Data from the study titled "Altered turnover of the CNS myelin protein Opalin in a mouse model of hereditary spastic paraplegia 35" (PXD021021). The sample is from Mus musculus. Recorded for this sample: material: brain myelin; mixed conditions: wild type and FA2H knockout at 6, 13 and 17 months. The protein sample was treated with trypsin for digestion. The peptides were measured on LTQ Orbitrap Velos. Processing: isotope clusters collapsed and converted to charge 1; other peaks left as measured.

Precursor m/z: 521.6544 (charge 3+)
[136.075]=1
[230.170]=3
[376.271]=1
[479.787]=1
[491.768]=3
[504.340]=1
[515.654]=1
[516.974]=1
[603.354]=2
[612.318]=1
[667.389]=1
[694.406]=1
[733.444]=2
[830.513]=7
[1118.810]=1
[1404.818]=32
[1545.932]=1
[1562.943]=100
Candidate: [TMT6plex]-QK[TMT6plex]DQTQK[TMT6plex]
How sure: high, 90%
Chemical formula: C59[13C]12H122N15[15N]3O20
Monoisotopic mass: 1561.9396 Da
Precursor mass error: +1.1 ppm
Share of listed intensity explained: 72%
Cleavages seen: 4 of 6
Protein match: Tropomodulin-2 (Tmod2, Q9JKK7)
Location: 52-58
Observed mass: 1561.941 Da
Interpreted peaks:
376.271,y1
504.340,y2
733.444,y4
830.513,b3
479.787,b4^2
515.654,p-18^3
1562.943,p
230.170,cleaved tag